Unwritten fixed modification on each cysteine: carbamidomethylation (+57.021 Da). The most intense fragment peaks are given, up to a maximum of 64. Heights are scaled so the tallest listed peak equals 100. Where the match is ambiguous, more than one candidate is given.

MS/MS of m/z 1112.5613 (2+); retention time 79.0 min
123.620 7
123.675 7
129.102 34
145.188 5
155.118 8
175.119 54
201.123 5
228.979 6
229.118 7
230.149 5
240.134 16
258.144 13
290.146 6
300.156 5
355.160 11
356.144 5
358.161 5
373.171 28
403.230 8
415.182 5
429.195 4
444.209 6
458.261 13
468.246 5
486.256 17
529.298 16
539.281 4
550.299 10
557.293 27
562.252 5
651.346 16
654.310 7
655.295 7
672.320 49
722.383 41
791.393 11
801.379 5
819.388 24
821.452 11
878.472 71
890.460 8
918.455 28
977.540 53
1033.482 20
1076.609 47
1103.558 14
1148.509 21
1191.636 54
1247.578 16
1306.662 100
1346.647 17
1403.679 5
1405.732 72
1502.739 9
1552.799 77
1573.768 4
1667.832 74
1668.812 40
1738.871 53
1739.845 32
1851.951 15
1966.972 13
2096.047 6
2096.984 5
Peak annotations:
- y1+, 175.119
- y2+, 290.146
- y3+, 403.230
- y4+, 550.299
- y5+, 651.346
- y6+, 722.383
- y7+, 821.452
- y8+, 878.472
- y9+, 977.540
- y10+, 1076.609
- y11+, 1191.636
- y12+, 1306.662
- y13+, 1405.732
- y14+, 1552.799
- y15+, 1667.832
- y16+, 1738.871
- y17+, 1851.951
- y18+, 1966.972
- b2+, 258.144
- b3+, 373.171
- b4+, 486.256
- b5+, 557.293
- b6+, 672.320
- b7+, 819.388
- b8+, 918.455
- b9+, 1033.482
- b10+, 1148.509
- b11+, 1247.578
- b12+, 1346.647
- b13+, 1403.679
- b14+, 1502.739
- b15+, 1573.768
- b2-H2O+, 240.134
- b3-H2O+, 355.160
- b3-NH3+, 356.144
- b4-H2O+, 468.246
- b5-H2O+, 539.281
- b6-H2O+, 654.310
- b6-NH3+, 655.295
- b7-H2O+, 801.379
- a2+, 230.149
- a4+, 458.261
- a5+, 529.298
- a7+, 791.393
- a8+, 890.460
- p-H2O++, 1103.558
- internal DL-CO, 201.123
- internal DL, 229.118
- internal DLA, 300.156
- internal EDL, 358.161
- internal DLAD, 415.182
- internal EDLA, 429.195
Best candidate: KEDLADFVDDVVGVATFLDR (almost certain, 99%)
Modified residues: none
Calculated mass: 2223.1059 Da
Matched intensity: 88%
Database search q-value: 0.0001
Residues the ladder does not order: K1-E2

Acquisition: Sample details: organism: Metallosphaera javensis; material: whole cells; treatment: none (host monoculture). Proteins were proteolysed with trypsin. MS2 spectra: HCD, acquired on Orbitrap Exploris 480.